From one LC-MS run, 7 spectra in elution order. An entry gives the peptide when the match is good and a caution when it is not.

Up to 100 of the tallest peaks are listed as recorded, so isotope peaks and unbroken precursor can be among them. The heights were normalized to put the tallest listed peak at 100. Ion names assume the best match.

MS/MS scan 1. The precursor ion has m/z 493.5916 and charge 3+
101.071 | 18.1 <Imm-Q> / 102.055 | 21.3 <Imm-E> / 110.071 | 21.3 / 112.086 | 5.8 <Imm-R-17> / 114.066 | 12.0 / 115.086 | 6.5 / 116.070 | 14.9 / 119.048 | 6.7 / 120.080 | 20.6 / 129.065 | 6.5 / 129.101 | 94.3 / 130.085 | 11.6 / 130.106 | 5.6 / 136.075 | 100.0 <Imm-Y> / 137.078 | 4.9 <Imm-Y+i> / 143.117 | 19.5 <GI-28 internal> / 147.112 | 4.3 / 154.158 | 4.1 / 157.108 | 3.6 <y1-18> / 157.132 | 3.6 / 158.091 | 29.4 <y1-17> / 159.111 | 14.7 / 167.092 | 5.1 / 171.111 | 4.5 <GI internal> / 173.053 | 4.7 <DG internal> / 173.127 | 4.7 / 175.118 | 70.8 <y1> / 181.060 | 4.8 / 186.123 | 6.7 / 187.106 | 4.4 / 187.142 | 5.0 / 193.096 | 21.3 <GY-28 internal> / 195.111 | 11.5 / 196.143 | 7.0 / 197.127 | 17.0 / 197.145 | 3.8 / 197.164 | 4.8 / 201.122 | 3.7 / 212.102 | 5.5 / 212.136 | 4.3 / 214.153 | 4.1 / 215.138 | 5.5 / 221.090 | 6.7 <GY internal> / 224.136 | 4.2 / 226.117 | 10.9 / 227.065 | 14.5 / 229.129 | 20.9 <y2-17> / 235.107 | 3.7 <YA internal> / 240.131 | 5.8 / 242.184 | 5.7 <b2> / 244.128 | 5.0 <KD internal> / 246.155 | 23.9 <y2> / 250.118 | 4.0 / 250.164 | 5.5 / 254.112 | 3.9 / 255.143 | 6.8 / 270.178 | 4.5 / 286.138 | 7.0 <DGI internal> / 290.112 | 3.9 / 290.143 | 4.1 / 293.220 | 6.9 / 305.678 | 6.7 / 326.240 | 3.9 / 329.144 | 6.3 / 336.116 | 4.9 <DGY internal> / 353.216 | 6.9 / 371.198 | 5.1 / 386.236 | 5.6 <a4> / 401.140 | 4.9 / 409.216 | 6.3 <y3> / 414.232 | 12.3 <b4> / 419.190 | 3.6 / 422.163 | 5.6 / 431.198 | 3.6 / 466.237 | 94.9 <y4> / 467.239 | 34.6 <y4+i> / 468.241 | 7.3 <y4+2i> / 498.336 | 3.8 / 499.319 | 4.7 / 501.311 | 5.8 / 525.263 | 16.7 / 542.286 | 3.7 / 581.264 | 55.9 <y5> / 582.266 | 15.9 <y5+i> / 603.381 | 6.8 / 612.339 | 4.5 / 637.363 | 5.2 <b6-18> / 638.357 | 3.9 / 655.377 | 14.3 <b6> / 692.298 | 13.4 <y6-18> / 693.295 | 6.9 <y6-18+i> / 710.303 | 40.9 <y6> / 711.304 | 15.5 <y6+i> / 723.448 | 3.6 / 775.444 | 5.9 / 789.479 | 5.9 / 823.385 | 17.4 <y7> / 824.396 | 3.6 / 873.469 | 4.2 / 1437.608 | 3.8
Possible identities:
1. LKDGIQLEDGYAR picked at isotope +1, probability 98%
Intensity explained: 58% | Species: Streptomyces coelicolor

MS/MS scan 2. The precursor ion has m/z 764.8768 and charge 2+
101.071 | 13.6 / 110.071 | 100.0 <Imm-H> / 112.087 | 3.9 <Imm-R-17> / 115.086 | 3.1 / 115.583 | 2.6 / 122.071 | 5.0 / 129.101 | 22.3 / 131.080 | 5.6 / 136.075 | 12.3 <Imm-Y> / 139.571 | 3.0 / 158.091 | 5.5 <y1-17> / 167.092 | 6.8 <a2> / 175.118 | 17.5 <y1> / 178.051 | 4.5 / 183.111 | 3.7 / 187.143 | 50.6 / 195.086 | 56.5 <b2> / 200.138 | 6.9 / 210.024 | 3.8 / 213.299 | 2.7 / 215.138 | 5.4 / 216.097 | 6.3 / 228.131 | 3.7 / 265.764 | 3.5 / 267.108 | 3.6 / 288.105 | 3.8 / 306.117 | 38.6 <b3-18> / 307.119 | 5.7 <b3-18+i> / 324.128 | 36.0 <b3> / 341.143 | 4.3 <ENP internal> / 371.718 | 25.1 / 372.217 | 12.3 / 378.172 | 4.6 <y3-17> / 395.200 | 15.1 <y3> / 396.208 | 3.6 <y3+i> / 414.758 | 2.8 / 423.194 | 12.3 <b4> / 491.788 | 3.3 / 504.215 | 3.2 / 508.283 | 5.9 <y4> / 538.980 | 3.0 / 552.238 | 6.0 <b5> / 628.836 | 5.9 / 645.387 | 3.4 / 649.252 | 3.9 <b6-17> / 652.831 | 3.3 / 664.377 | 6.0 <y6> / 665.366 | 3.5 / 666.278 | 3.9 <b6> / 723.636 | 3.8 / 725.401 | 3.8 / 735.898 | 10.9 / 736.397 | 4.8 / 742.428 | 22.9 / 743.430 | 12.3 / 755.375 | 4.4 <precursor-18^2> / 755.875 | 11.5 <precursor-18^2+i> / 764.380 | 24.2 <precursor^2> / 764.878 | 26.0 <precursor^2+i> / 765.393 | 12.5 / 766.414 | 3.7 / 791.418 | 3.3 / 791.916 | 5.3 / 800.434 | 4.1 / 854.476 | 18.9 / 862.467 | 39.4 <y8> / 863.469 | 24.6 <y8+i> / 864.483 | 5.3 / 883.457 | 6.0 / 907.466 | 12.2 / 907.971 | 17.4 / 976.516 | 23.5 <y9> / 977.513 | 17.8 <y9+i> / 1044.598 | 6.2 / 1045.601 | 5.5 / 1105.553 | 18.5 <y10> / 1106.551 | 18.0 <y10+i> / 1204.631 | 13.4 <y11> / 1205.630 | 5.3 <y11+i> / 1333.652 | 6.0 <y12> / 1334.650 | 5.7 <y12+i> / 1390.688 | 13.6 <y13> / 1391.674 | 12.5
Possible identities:
1. HGEVENPTGVLYGR picked at isotope +1, probability 99%
Intensity explained: 61% | Species: Streptomyces coelicolor

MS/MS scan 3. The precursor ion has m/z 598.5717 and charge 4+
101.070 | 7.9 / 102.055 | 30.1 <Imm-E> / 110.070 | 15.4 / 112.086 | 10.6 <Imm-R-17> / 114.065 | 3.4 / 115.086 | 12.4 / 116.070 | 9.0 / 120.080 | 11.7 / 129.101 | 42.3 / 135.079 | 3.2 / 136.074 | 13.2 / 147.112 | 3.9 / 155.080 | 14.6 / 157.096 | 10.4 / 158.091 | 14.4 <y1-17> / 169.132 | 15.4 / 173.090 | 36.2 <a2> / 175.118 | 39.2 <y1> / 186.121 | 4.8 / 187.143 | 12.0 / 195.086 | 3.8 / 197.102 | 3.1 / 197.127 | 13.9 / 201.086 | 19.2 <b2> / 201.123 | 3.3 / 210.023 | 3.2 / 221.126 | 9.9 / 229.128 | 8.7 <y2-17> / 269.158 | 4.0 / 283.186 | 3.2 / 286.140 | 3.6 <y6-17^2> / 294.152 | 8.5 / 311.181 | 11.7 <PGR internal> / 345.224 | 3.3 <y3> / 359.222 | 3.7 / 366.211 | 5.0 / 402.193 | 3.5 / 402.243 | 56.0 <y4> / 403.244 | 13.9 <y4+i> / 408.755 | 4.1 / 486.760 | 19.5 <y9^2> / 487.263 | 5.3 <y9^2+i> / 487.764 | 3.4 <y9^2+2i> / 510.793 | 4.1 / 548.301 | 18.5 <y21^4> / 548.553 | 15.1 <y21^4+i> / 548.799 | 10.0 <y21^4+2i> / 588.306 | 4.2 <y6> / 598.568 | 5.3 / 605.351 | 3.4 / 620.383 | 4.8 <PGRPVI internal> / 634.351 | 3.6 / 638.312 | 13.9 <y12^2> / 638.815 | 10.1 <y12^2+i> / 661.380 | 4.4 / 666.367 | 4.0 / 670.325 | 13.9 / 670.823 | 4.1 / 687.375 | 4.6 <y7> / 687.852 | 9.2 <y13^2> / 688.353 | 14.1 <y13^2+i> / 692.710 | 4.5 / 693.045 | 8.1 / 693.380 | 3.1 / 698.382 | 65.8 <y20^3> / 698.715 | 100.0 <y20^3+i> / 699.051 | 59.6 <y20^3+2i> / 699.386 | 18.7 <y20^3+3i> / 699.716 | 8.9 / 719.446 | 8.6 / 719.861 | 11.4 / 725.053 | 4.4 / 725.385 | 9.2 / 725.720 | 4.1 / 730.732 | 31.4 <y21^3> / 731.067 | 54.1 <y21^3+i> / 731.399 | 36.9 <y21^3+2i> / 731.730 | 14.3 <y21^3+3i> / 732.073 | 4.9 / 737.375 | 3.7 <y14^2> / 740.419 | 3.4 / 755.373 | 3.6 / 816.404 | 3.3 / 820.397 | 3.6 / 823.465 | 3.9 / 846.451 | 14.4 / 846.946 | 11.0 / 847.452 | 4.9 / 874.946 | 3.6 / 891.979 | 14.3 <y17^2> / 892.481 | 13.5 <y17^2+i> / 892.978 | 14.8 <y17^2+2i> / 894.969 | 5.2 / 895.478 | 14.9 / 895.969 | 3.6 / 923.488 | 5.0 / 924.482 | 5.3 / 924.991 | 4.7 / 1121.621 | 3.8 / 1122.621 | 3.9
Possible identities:
1. AEPPGRPVIVVSTDREVADGVAR picked at isotope +1, probability 99%
Intensity explained: 64% | Species: Streptomyces coelicolor

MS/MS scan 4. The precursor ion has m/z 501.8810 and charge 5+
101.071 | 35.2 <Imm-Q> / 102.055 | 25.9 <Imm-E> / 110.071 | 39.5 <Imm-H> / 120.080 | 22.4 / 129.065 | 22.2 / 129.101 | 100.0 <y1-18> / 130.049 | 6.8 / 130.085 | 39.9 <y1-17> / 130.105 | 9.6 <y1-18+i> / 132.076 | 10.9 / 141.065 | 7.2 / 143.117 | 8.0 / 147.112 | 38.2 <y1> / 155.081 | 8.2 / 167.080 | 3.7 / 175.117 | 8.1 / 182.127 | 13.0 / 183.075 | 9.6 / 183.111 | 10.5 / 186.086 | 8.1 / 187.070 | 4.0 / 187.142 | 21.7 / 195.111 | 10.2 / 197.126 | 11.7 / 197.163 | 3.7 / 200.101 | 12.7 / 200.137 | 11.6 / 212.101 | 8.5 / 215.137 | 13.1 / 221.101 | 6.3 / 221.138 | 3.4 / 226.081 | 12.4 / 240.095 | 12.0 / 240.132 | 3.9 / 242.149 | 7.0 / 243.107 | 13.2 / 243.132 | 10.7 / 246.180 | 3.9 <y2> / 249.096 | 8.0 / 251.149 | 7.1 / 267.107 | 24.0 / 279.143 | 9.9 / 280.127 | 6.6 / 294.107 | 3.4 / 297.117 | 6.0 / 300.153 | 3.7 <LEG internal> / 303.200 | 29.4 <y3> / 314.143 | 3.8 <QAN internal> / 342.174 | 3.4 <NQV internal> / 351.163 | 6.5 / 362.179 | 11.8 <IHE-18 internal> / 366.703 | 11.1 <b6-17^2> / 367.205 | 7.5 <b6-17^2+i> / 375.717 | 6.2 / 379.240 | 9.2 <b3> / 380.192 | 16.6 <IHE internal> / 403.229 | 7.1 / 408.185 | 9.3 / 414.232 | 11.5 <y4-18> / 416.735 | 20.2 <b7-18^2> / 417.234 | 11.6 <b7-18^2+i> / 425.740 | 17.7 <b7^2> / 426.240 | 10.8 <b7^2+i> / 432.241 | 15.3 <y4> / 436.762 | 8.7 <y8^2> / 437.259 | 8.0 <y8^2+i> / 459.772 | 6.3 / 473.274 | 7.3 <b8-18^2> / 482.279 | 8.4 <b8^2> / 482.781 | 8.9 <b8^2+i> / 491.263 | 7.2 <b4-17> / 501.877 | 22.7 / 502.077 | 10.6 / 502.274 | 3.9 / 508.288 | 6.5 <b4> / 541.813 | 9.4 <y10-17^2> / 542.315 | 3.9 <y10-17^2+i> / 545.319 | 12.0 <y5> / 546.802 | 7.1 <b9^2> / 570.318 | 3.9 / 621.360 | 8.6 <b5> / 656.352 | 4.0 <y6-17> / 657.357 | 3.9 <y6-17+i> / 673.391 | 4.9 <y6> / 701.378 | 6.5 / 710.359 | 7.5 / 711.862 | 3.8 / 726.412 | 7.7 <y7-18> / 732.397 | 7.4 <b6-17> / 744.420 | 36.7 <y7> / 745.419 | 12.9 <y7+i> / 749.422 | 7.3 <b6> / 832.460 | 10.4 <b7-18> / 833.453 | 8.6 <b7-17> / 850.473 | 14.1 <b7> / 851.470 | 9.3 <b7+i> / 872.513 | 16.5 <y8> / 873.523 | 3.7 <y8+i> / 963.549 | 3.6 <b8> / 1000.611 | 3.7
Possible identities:
1. KIHEIQTIEQANQVKAQLEGVK picked at isotope +1, probability 99%
Intensity explained: 61% | Species: Streptomyces coelicolor

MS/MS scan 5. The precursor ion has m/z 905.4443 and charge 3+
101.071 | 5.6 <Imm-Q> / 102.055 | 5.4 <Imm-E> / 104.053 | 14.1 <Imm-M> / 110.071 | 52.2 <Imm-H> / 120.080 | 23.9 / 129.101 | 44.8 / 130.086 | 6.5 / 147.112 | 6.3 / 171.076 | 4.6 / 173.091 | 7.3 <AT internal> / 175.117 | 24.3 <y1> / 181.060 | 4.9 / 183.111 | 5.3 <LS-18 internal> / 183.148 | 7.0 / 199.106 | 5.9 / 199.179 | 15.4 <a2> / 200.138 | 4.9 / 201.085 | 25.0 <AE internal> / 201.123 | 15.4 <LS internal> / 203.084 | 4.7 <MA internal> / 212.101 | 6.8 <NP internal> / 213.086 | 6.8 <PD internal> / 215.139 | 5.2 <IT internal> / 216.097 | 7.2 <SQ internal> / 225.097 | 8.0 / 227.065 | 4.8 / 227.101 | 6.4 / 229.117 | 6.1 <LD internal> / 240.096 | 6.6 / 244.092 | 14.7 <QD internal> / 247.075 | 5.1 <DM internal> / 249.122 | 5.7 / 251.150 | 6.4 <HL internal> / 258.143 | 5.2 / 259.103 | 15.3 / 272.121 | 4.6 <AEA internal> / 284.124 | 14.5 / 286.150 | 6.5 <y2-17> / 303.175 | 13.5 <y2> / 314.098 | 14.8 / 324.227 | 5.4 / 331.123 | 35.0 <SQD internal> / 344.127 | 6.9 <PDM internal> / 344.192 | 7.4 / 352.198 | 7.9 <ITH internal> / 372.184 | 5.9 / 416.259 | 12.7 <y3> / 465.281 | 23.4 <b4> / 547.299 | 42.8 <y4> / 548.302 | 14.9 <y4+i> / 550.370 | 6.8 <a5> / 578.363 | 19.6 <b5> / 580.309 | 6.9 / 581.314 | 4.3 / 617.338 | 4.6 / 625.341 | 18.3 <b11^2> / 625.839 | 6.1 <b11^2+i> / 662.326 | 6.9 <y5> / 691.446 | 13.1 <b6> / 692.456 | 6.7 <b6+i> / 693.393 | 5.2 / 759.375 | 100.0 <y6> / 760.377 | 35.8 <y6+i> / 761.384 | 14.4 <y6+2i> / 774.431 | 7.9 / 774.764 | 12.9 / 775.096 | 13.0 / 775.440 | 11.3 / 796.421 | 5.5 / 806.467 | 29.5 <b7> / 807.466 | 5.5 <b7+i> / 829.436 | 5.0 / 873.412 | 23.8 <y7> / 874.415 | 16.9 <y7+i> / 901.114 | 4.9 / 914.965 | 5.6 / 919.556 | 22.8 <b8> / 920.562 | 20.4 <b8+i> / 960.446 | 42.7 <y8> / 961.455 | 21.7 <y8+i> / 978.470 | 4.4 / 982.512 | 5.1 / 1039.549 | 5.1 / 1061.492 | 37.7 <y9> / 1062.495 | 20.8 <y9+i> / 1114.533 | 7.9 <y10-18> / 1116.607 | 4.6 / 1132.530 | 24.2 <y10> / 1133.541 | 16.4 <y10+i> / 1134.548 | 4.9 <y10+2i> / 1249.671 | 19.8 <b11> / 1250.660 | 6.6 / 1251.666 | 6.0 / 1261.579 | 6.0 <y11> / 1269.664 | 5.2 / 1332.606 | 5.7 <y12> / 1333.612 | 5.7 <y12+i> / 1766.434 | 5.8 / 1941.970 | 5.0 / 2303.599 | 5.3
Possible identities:
1. LITHLLDLSQDMAEATSNPDMIQR picked at isotope +2, probability 99%
Intensity explained: 73% | Species: Streptomyces coelicolor

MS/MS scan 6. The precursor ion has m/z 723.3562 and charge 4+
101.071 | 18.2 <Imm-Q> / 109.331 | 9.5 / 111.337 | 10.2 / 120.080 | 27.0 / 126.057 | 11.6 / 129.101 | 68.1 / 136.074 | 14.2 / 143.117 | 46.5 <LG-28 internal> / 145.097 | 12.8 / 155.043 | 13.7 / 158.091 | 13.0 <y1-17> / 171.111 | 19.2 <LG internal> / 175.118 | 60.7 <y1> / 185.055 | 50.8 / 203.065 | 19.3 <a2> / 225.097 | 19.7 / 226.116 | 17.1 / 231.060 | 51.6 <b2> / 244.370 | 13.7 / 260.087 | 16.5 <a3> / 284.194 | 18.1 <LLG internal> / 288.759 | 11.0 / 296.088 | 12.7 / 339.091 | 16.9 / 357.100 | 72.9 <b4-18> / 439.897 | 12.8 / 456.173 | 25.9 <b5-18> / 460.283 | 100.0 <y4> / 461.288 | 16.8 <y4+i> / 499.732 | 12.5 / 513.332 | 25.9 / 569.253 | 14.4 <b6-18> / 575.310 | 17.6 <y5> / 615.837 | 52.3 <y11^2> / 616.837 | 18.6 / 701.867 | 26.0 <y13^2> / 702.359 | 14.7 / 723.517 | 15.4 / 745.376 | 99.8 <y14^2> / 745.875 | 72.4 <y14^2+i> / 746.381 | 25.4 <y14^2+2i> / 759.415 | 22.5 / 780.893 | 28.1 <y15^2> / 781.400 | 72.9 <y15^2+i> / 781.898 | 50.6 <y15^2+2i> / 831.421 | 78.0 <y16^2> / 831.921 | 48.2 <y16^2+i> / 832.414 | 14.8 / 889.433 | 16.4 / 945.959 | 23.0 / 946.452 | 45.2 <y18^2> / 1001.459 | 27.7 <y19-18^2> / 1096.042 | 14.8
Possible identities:
1. DDGSVLLGLQN[Deamidated]DTASGDISRDLADTLAR picked at isotope +1, probability 45%
2. DDGSVLLGLQNDTASGDISRDLADTLAR picked at isotope +2, probability 35%
3. DDGSVLLGLQ[Deamidated]NDTASGDISRDLADTLAR picked at isotope +1, probability 5%
The extra dalton could be deamidation or an isotope peak.
Species: Streptomyces coelicolor

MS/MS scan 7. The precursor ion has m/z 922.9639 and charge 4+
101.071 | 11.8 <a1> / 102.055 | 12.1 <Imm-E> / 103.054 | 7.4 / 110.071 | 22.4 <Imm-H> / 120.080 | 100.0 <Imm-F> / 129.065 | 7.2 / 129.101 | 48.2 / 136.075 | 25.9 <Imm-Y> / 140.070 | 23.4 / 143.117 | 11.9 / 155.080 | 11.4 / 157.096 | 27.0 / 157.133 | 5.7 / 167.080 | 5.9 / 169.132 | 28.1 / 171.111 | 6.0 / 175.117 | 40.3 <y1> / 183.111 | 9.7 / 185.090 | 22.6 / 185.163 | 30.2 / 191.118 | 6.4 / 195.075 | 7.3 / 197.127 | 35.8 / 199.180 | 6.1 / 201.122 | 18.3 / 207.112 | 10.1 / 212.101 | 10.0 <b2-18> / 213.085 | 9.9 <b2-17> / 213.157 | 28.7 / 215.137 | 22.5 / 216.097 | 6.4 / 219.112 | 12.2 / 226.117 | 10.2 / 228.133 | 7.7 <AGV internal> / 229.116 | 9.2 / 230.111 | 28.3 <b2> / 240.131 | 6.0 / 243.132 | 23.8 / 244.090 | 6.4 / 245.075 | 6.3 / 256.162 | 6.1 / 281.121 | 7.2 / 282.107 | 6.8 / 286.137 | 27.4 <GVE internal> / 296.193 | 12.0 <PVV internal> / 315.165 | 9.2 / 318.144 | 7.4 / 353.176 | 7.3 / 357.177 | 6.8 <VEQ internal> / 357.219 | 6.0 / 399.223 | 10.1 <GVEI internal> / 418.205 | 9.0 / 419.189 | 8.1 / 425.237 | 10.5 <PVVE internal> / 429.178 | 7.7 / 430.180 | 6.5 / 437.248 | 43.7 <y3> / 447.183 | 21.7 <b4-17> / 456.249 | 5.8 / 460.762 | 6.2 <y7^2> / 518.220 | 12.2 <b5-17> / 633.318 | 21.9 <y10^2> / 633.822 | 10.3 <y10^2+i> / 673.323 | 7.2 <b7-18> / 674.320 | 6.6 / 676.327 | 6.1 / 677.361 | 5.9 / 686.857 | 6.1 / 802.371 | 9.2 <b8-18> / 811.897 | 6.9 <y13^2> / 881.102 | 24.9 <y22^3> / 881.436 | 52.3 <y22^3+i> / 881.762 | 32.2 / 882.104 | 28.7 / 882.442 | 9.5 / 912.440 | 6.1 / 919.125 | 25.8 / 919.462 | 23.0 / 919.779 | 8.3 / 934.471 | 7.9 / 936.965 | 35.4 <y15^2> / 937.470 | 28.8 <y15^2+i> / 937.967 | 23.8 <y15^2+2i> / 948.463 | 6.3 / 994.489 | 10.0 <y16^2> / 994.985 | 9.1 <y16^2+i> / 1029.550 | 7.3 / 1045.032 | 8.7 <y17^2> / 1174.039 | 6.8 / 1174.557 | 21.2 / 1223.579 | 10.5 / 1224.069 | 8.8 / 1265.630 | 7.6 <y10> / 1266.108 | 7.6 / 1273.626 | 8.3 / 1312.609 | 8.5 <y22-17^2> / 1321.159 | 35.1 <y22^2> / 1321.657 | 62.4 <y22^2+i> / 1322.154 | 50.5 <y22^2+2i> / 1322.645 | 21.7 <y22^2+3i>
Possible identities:
1. QTSFAGVEILPVVEQTDHIEIDESELRVDVYR picked at isotope +2, probability 45%
2. QTSFAGVEILPVVEQ[Deamidated]TDHIEIDESELRVDVYR picked at isotope +1, probability 45%
The extra dalton could be deamidation or an isotope peak.
Species: Streptomyces coelicolor

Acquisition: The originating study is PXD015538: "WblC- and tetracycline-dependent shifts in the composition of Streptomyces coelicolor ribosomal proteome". The origin of the sample is Streptomyces coelicolor A3(2). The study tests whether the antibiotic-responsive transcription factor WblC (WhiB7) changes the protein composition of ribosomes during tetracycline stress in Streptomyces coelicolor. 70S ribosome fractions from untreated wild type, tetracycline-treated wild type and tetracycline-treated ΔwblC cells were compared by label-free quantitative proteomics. YEME cultures treated with 0.25 µg/ml tetracycline for 2 h; 70S ribosomes purified by sucrose gradient, urea denatured, reduced, alkylated, trypsin digested, C18 cleaned; nanoLC C18 100 min gradient, Q Exactive HCD, label-free quantification in MaxQuant. The sample: strain: A3(2); material: 70S ribosome fraction; genotype: wild type; treatment: untreated. Peptides were generated by digestion with trypsin. The spectra come from Q Exactive, and fragmentation was by HCD.